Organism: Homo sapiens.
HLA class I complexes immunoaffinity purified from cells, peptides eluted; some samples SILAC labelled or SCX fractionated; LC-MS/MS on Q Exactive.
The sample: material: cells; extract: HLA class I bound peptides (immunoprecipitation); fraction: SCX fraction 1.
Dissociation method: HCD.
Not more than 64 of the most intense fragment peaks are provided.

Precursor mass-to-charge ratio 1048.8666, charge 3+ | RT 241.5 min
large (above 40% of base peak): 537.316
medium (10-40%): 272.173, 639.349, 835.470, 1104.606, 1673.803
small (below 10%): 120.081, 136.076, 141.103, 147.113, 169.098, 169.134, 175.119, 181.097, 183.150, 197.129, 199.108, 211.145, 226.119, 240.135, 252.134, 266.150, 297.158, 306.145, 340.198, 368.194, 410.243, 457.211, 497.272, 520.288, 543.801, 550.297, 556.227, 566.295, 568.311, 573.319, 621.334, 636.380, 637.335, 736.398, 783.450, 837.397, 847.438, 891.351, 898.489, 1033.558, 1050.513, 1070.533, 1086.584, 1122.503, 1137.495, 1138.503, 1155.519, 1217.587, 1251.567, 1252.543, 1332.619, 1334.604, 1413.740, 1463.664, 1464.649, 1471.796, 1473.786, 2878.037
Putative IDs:
* PAAGLSAAPVPTAPAAGAPLMDFGN[Deamidated]DFVPPAPR | 0.99
PTMs: deamidation on N25 | Calculated monoisotopic mass: 3143.5750 Da | Share of listed intensity explained: 76% | From protein: Reticulon-4 (RTN4, Q9NQC3) | Protein positions: 59-91 | Species: Homo sapiens | Observed mass: 3143.578 Da | Stretches of unproven order: P1-A2, P11-A13, P14-A18, P19-L20, G24-N25, P29-A31
Peak assignments:
mz,ion
175.119,y1
272.173,y2
537.316,y5
636.380,y6
783.450,y7
898.489,y8
1070.533,y10
1217.587,y11
1332.619,y12
1463.664,y13
1673.803,y15
169.098,b2
240.135,b3
297.158,b4
410.243,b5
497.272,b6
568.311,b7
639.349,b8
736.398,b9
835.470,b10
1104.606,b13
1471.796,b18
520.288,y5-17
550.297,b7-18
621.334,b8-18
141.103,a2
169.134,PV-28 internal
181.097,PT-18 internal
183.150,PL-28 internal
197.129,PV internal
199.108,PT internal
211.145,PL internal
226.119,GAP internal
266.150,PPA internal
368.194,PAAGA internal
457.211,PLMD internal
120.081,immonium F